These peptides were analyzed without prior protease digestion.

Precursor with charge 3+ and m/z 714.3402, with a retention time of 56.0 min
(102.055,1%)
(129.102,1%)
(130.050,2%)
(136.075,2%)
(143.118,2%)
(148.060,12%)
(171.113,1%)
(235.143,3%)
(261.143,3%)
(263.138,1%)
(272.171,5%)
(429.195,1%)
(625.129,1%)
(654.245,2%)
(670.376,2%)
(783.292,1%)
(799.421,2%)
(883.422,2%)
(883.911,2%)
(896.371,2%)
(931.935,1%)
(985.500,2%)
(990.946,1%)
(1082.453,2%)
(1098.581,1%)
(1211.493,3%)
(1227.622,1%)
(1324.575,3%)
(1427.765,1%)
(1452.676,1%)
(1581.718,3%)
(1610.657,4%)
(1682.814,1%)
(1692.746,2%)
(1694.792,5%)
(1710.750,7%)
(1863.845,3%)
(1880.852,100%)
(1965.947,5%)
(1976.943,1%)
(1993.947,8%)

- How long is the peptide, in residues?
  Residues: 18.

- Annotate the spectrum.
    148.060 y_1
  261.143 y_2
  171.113 b_2
  429.195 b_4
  670.376 b_6
  799.421 b_7
  985.500 b_8
  1098.581 b_9
  1227.622 b_10
  1694.792 b_14
  883.422 b_15²⁺
  1880.852 b_16
  1993.947 b_17
  130.050 y_1-H2O
  896.371 y_8-H2O
  1324.575 y_11-H2O
  1863.845 b_16-NH3
  931.935 b_16-H2O²⁺
  143.118 a_2
  1965.947 a_17
  102.055 imm. E

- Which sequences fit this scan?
  AVEEKIEWLESHQDADIE (firm, 99%)

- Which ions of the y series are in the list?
  y1 and y2.

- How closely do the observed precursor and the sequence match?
  m/z calculated: 714.3393. Resulting error: +1.3 ppm.

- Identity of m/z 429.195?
  For m/z 429.195, the assignment is b_4: the first 4 residues (AVEE), charge 1+.

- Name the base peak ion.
  m/z 1880.852: b_16, the first 16 residues (AVEEKIEWLESHQDAD), charge 1+.